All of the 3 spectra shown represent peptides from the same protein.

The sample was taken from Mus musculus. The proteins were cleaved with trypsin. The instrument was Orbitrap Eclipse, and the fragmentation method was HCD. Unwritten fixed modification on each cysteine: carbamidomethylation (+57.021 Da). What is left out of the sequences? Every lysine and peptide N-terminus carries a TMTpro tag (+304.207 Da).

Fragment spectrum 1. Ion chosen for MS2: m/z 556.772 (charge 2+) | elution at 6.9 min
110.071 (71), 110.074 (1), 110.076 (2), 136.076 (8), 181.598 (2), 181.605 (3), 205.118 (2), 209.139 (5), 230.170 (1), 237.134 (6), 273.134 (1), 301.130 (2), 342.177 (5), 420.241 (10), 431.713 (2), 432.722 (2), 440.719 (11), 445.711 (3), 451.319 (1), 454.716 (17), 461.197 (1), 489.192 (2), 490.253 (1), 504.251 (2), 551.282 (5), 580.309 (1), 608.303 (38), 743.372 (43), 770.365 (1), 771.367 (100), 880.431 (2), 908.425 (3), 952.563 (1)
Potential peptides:
* DMGYHVS [0.99]
Identified fragments: y2 (205.12); y3 (342.18); b1 (420.24); b2 (551.28); b3 (608.30); b4 (771.37); b5 (908.43); b5++ (454.72); b6++ (504.25); b5-H2O++ (445.71); a3 (580.31); a4 (743.37); a5 (880.43); internal-HV-CO (209.14); internal-HV (237.13); internal-YH-CO (273.13); internal-YH (301.13); internal-MGYH (489.19); immonium H (110.07); immonium Y (136.08)

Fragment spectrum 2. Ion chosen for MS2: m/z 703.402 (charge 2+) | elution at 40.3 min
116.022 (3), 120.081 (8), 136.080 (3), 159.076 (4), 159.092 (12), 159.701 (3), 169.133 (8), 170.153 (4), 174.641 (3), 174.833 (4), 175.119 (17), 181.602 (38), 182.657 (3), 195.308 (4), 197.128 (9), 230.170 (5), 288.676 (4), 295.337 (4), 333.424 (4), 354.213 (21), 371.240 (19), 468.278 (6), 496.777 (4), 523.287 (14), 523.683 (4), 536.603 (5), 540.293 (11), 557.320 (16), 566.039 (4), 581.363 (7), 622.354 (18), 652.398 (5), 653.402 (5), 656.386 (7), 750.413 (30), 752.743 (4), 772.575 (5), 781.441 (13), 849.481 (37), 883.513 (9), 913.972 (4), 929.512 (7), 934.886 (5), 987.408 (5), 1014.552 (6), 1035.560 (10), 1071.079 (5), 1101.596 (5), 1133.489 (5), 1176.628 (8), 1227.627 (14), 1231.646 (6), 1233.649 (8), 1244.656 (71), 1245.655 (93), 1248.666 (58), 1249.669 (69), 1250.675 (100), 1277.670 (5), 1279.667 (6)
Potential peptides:
* SMVQVWPVR [0.99]
Identified fragments: y1 (175.12); y3 (371.24); y4 (557.32); y5 (656.39); y7 (883.51); y8 (1014.55); b2 (523.29); b3 (622.35); b4 (750.41); b5 (849.48); b6 (1035.56); y3-NH3 (354.21); y4-NH3 (540.29); immonium W (159.09)

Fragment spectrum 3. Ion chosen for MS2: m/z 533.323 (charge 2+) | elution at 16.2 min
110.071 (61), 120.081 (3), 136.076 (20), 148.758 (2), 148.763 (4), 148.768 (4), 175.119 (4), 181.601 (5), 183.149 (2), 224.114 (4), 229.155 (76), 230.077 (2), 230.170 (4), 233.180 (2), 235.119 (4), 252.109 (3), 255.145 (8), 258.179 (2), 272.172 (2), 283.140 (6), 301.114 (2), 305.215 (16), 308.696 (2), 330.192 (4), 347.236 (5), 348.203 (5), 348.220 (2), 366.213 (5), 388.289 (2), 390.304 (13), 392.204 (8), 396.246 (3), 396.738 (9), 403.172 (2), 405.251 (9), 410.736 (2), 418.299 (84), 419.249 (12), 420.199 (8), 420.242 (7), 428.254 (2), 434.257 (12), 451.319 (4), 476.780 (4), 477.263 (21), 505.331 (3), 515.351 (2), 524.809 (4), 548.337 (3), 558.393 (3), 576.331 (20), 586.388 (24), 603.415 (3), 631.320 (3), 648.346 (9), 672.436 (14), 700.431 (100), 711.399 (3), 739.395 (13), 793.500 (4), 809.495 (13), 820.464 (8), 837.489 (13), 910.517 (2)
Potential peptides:
* LPANHPL [0.90]
Identified fragments: y2 (229.16); y3 (366.21); y6 (648.35); b1 (418.30); b2 (515.35); b3 (586.39); b4 (700.43); b5 (837.49); b5++ (419.25); y3-H2O (348.20); y6-NH3 (631.32); b5-NH3 (820.46); b5-NH3++ (410.74); a1 (390.30); a3 (558.39); a4 (672.44); a5 (809.50); p-NH3++ (524.81); internal-NH-CO (224.11); internal-HP (235.12); internal-NH (252.11); internal-PAN (283.14); internal-PANH (420.20); immonium H (110.07); intact tag (305.22)

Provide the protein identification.
V-type proton ATPase catalytic subunit A (Atp6v1a, P50516).

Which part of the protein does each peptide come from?
SMVQVWPVR (204-212), LPANHPL (221-227), DMGYHVS (339-345).

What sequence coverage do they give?
Out of 617 residues, 23; that is 4%.